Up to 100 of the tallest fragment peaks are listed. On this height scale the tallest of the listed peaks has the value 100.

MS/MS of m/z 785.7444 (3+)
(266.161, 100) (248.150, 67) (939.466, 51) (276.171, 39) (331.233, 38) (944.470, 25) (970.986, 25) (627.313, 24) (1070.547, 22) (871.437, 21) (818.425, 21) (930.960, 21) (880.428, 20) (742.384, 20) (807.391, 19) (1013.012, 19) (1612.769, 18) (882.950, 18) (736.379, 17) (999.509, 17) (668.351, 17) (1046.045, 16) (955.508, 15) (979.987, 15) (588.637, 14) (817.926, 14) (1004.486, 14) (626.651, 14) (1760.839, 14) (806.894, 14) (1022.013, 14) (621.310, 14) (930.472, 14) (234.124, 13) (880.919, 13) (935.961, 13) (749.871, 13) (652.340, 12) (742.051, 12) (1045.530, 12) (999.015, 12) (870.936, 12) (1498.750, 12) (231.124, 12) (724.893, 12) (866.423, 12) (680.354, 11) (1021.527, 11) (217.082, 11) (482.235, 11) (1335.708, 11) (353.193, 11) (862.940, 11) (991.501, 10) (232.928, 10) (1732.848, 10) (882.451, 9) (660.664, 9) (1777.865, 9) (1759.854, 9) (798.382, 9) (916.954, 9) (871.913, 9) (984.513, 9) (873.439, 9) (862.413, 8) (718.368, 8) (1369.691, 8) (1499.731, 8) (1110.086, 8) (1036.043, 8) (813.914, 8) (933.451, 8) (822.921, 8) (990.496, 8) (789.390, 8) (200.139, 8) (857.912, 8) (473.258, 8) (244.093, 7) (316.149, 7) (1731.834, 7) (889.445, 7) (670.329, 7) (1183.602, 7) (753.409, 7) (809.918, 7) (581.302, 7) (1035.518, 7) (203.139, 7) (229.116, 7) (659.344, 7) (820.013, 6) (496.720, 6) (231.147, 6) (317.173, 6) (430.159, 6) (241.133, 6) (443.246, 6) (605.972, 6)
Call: HKSEVAHRFKDLGEENFKAL (99%)
PTMs: none
Chemical formula: C105H163N31O31
Mass error: -0.7 ppm
Cleavages seen: 15 of 19
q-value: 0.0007
Observed mass: 2354.211 Da
Order taken from the database: H1-K2, F9-D11, A19-L20
Peak identities:
266.16: b2
248.15: b2-18
939.47: b16(2+)
331.23: y3
818.43: b14(2+) M+1
930.96: b16-17(2+)
1013.01: b17(2+)
882.95: b15(2+) M+1
668.35: b11(2+)
817.93: b14(2+)
1004.49: b17-17(2+)
930.47: b16-18(2+)
652.34: b6
1045.53: y18(2+)
724.89: b12(2+)
482.24: b4
1335.71: b11
353.19: b3
882.45: b15(2+)
873.44: b15-18(2+)
789.39: b7
473.26: b8(2+)
316.15: internal SEV
889.45: y8-18
753.41: b13(2+)
581.30: b5
203.14: y2
659.34: b11-18(2+)
430.16: internal GEEN

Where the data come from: Material from Homo sapiens was analysed. Conditions of this sample: material: urine; method: CE-MS/MS, Orbitrap Velos, positive mode, HCD. Take into account that no protease digestion was applied to these peptides.